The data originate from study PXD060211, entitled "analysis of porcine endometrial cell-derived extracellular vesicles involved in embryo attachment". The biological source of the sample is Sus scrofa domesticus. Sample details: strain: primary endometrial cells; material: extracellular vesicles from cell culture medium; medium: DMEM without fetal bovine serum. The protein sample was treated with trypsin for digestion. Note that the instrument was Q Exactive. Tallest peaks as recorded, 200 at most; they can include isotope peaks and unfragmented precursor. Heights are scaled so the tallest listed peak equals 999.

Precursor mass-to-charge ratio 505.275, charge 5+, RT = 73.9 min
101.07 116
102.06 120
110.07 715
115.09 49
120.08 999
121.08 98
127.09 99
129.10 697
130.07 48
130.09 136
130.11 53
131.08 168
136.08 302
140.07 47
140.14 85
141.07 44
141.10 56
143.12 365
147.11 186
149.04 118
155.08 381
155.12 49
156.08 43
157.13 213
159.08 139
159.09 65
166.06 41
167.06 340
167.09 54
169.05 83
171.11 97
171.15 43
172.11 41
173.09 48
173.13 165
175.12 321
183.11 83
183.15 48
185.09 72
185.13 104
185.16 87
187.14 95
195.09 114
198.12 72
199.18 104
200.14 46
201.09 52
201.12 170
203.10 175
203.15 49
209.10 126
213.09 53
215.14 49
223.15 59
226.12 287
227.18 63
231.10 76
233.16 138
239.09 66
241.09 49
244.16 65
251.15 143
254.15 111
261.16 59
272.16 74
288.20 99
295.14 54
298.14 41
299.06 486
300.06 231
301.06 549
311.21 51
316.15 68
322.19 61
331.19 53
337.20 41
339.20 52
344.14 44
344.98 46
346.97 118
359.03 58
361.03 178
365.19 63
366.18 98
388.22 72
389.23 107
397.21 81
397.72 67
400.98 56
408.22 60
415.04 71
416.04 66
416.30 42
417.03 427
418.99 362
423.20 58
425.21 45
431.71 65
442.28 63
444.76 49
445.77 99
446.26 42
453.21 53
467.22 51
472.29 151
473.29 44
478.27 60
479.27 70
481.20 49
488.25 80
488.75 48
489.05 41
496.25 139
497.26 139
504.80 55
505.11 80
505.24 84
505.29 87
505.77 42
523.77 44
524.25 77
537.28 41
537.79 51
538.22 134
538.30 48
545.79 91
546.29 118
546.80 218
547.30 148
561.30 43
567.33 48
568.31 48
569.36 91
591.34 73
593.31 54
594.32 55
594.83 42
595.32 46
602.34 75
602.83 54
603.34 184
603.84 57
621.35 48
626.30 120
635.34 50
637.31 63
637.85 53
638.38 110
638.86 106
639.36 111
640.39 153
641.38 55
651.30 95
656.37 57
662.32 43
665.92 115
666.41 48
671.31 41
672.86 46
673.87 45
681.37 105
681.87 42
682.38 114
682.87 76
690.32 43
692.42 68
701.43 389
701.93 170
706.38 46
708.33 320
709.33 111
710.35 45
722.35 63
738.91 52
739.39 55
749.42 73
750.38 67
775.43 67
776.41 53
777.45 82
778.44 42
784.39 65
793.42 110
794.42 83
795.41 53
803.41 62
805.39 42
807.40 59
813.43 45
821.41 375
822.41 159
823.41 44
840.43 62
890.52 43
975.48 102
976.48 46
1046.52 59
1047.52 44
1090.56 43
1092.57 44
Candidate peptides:
1) AVGHLDDLPGALSALSDLHAH[+15.9949]KLR (leaning, 70%)
2) something unlisted (doubtful, 30%)
Fragment matches: 110.07 -> immonium H, 143.12 -> a2, 171.11 -> b2, 175.12 -> y1, 200.14 -> a3, 226.12 -> int. PGA, 254.15 -> int. ALS-H2O, 272.16 -> int. ALS, 288.20 -> y2, 298.14 -> int. LSD-H2O, 316.15 -> int. LSD, 322.19 -> int. LHA, 337.20 -> a4, 339.20 -> int. LPGA, 344.14 -> int. LDD, 365.19 -> b4, 366.18 -> int. HLD, 389.23 -> y6^2+, 416.30 -> y3, 423.20 -> int. GHLD, 445.77 -> y7^2+, 453.21 -> int. SDLH, 478.27 -> b5, 481.20 -> int. HLDD, 488.25 -> b10^2+, 488.75 -> b10^2+ isotope, 523.77 -> b11^2+, 537.79 -> y9-H2O^2+, 546.80 -> y9^2+, 547.30 -> y9^2+ isotope, 569.36 -> y4, 593.31 -> b6, 603.34 -> y10^2+, 603.84 -> y10^2+ isotope, 638.86 -> y11^2+, 639.36 -> y11^2+ isotope, 640.39 -> y5, 682.38 -> y12^2+, 690.32 -> b7-H2O, 708.33 -> b7, 709.33 -> b7 isotope, 738.91 -> y13^2+, 750.38 -> b16-H2O^2+, 777.45 -> y6, 793.42 -> a8, 803.41 -> b8-H2O, 821.41 -> b8, 822.41 -> b8 isotope, 823.41 -> b8 2nd isotope, 890.52 -> y7, 975.48 -> b10, 976.48 -> b10 isotope, 1046.52 -> b11, 1047.52 -> b11 isotope, 1092.57 -> y9